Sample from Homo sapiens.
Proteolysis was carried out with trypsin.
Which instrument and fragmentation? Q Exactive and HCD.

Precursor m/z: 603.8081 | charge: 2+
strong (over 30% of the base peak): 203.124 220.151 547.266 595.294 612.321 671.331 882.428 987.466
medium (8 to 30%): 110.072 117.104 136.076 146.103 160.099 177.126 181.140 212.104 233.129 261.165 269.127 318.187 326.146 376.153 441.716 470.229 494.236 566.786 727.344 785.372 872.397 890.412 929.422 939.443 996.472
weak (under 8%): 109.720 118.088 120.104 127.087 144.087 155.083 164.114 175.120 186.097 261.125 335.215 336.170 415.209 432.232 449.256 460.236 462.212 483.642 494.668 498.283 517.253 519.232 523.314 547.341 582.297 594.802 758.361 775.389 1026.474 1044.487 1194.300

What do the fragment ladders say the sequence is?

The precursor's neutral mass is 1205.602 Da, given m/z 603.8081 and charge 2+.

The y series goes from the C-terminus, and its starting value is water plus a proton (19.018):
y1 181.140: +162.122 = R(+6.02)
y3 335.215: +154.075 = maybe G + P; order not shown
y4 449.256: +114.041 = N
y5 612.321: +163.065 = Y
y6 727.344: +115.023 = D
y7 890.412: +163.068 = Y
y8 987.466: +97.054 = P
Difference between MH+ and the last y ion: 219.14 = a gap that this step does not resolve

b series, read from the N-terminus, starting from a proton (1.007):
b? 220.151: +219.144 = a gap that this step does not resolve
b? 595.294: +375.143 = a gap that this step does not resolve
b? 758.361: +163.067 = Y
b? 872.397: +114.036 = N
b? 929.422: +57.025 = G
b? 1026.474: +97.052 = P
Subtract the last b ion from the whole peptide (MH+, less water): 162.12 = R(+6.02)

Putting the steps together: <gap 219.144>PYDYNGPR[Label:13C(6)]. This is not a full sequence.

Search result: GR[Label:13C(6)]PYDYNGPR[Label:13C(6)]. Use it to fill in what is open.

- GR[Label:13C(6)]: calculated 219.143, observed 219.144
Peptide mass: 1205.598 Da (calculated).

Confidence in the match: 0.99
Assigned peaks: 127.087: int. GP-CO, 136.076: imm(Y), 155.083: int. GP, 164.114: y1-NH3+, 181.140: y1+, 203.124: b2-NH3+, 220.151: b2+, 233.129: int. PY-CO, 261.125: int. PY, 261.165: y2-NH3+, 269.127: int. NGP, 318.187: y3-NH3+, 335.215: y3+, 376.153: int. PYD, 432.232: y4-NH3+, 449.256: y4+, 494.236: y8++, 566.786: y9-NH3++, 594.802: prec-H2O++, 595.294: b5+, 612.321: y5+, 727.344: y6+, 758.361: b6+, 872.397: b7+, 890.412: y7+, 929.422: b8+, 987.466: y8+, 1026.474: b9+